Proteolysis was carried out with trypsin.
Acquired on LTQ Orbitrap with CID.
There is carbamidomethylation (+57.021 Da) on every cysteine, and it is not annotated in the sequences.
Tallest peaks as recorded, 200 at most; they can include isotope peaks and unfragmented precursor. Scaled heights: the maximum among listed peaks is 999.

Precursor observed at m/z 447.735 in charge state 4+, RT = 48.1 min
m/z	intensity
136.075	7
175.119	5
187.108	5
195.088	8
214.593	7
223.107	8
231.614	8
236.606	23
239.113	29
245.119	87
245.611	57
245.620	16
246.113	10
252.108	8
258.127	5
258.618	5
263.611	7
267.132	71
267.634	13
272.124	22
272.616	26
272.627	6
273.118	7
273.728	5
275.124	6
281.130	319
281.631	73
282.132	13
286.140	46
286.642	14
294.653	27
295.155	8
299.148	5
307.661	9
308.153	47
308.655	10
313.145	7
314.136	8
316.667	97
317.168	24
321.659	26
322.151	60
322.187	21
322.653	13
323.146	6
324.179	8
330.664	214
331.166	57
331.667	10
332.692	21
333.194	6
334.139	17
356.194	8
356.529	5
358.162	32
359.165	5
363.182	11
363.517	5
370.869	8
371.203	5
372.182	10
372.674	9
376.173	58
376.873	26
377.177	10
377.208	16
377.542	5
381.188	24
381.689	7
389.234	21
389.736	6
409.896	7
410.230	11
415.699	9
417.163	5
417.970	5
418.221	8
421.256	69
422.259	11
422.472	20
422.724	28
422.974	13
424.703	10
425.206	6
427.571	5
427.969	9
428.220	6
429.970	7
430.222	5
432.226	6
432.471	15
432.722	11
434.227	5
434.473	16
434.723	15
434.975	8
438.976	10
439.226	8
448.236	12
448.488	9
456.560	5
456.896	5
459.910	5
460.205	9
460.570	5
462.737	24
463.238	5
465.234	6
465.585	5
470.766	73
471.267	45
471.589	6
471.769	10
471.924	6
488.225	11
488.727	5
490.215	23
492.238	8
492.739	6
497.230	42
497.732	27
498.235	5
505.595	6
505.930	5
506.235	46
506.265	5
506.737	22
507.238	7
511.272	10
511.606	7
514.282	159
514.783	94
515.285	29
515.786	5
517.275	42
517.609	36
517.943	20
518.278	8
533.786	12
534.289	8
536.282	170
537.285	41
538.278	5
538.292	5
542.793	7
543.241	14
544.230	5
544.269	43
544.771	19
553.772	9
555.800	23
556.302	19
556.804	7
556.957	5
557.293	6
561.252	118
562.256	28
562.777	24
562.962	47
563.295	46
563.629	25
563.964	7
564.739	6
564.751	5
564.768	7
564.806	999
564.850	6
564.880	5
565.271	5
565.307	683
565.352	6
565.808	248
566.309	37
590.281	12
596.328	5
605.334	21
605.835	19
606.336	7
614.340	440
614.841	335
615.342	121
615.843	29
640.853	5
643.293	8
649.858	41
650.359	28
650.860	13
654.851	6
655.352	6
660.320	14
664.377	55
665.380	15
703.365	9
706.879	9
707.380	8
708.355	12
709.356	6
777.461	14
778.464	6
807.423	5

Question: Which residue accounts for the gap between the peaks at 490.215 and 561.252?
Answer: The interval measures 71.037 and matches alanine (A), residue mass 71.037.

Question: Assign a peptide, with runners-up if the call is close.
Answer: THHNAVTSYLKDVFR [almost certain]

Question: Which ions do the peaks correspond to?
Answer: 175.12 -> y1+; 322.19 -> y2+; 421.26 -> y3+; 536.28 -> y4+; 664.38 -> y5+; 332.69 -> y5++; 777.46 -> y6+; 389.23 -> y6++; 470.77 -> y7++; 514.28 -> y8++; 564.81 -> y9++; 376.87 -> y9+++; 614.34 -> y10++; 409.90 -> y10+++; 649.86 -> y11++; 706.88 -> y12++; 471.59 -> y12+++; 517.28 -> y13+++; 562.96 -> y14+++; 422.47 -> y14++++; 239.11 -> b2+; 376.17 -> b3+; 490.22 -> b4+; 245.61 -> b4++; 561.25 -> b5+; 281.13 -> b5++; 660.32 -> b6+; 330.66 -> b6++; 381.19 -> b7++; 424.70 -> b8++; 506.24 -> b9++; 562.78 -> b10++; 418.22 -> b11+++; 456.56 -> b12+++; 324.18 -> y5-NH3++; 555.80 -> y9-H2O++; 605.33 -> y10-H2O++; 640.85 -> y11-H2O++; 358.16 -> b3-H2O+; 236.61 -> b4-H2O++; 543.24 -> b5-H2O+; 544.23 -> b5-NH3+; 272.12 -> b5-H2O++; 272.62 -> b5-NH3++; 643.29 -> b6-NH3+; 321.66 -> b6-H2O++; 322.15 -> b6-NH3++; 372.18 -> b7-H2O++; 372.67 -> b7-NH3++; 415.70 -> b8-H2O++; 497.23 -> b9-H2O++; 553.77 -> b10-H2O++; 252.11 -> int(HN); 275.12 -> int(HH); 323.15 -> int(HNA); 460.21 -> int(HHNA); 465.23 -> int(TSYL); 136.08 -> Y immonium; 246.11 -> b4++ isotope; 272.63 -> b5-H2O++ isotope; 273.12 -> b5-NH3++ isotope; 281.63 -> b5++ isotope; 282.13 -> b5++ 2nd isotope; 322.65 -> b6-NH3++ isotope; 331.17 -> b6++ isotope; 331.67 -> b6++ 2nd isotope; 333.19 -> y5++ isotope; 359.17 -> b3-H2O+ isotope; 377.18 -> b3+ isotope; 377.21 -> y9+++ isotope; 377.54 -> y9+++ 2nd isotope; 381.69 -> b7++ isotope; 389.74 -> y6++ isotope; 422.26 -> y3+ isotope; 422.72 -> y14++++ isotope; 422.97 -> y14++++ 2nd isotope; 425.21 -> b8++ isotope; 456.90 -> b12+++ isotope; 471.27 -> y7++ isotope; 471.77 -> y7++ 2nd isotope; 471.92 -> y12+++ isotope; 497.73 -> b9-H2O++ isotope; 498.24 -> b9-H2O++ 2nd isotope; 506.74 -> b9++ isotope; 507.24 -> b9++ 2nd isotope; 514.78 -> y8++ isotope; 515.29 -> y8++ 2nd isotope; 515.79 -> y8++ 3rd isotope; 517.61 -> y13+++ isotope; 517.94 -> y13+++ 2nd isotope; 518.28 -> y13+++ 3rd isotope; 537.29 -> y4+ isotope; 538.29 -> y4+ 2nd isotope; 556.30 -> y9-H2O++ isotope; 556.80 -> y9-H2O++ 2nd isotope; 562.26 -> b5+ isotope; 563.30 -> y14+++ isotope; 563.63 -> y14+++ 2nd isotope; 563.96 -> y14+++ 3rd isotope; 605.84 -> y10-H2O++ isotope; 606.34 -> y10-H2O++ 2nd isotope; 614.84 -> y10++ isotope; 615.34 -> y10++ 2nd isotope; 615.84 -> y10++ 3rd isotope; 650.36 -> y11++ isotope; 650.86 -> y11++ 2nd isotope; 665.38 -> y5+ isotope; 707.38 -> y12++ isotope; 778.46 -> y6+ isotope